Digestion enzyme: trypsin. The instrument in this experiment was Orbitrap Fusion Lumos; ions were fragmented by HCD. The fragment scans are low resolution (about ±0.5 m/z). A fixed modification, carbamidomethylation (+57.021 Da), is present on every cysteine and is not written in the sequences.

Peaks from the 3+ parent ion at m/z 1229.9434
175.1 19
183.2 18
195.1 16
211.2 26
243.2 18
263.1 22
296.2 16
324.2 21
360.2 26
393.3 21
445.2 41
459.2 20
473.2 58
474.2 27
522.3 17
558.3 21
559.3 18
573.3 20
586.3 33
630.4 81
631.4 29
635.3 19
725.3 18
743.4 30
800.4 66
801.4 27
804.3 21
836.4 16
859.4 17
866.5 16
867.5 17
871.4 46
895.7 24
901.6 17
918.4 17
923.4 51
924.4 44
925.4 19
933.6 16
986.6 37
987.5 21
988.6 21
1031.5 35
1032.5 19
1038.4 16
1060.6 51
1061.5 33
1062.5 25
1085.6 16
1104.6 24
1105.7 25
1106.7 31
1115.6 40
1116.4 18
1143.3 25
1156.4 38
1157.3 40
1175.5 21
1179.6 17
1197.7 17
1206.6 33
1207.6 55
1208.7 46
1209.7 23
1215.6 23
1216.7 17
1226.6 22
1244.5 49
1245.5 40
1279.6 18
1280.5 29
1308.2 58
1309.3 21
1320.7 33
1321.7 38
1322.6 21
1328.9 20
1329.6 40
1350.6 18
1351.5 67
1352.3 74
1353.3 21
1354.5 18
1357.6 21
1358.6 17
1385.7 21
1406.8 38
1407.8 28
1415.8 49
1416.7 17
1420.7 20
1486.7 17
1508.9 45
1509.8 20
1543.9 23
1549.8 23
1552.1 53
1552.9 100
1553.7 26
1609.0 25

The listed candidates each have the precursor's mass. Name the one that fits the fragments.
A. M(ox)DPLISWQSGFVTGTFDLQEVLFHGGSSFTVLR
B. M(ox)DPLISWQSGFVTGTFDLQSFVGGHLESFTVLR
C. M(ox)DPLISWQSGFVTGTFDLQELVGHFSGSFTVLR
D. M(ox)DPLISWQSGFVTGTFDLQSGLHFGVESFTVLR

Best fit: A

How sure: confident
Peak assignments:
mz,ion
1351.5,y25++
473.2,b4
1207.6,y11
1552.1,y28++
923.4,y9
1060.6,y10
1208.7,y11 isotope
1156.4,y21++
1061.5,y10 isotope
1320.7,y12
586.3,b5
360.2,b3
1105.7,y20++
895.7,y16++
263.1,b2
804.3,y22+++
558.3,a5
175.1,y1
635.3,y5
1279.6,y23++
859.4,b7
866.5,y8